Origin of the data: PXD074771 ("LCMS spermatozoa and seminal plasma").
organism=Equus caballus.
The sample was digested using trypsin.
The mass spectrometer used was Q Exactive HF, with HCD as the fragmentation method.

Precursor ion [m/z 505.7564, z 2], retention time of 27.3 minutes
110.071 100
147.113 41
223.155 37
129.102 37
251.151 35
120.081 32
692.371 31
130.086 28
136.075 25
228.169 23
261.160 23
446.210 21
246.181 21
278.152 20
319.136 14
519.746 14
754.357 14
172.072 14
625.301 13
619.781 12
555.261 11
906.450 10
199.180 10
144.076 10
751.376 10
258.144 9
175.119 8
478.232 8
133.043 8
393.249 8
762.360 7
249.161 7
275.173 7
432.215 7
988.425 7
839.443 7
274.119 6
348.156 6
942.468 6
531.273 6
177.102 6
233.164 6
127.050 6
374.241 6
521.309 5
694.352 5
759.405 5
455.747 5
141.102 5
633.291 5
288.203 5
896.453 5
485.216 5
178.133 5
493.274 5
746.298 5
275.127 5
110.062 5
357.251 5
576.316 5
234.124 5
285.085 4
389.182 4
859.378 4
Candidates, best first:
#1 NGFGNFVQK - 99%
Mass error: +0.1 ppm
Explained intensity: 32%
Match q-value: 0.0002
Residues whose order the peaks leave open: G4-N5
What each peak is: [(120.081, "immonium F"), (129.102, "y_1-H2O"), (130.086, "y_1-NH3"), (144.076, "a_2"), (147.113, "y_1"), (172.072, "b_2"), (258.144, "y_2-NH3"), (261.160, "y_4 2+"), (275.173, "y_2"), (319.136, "b_3"), (374.241, "y_3"), (521.309, "y_4"), (692.371, "y_6"), (839.443, "y_7"), (896.453, "y_8")]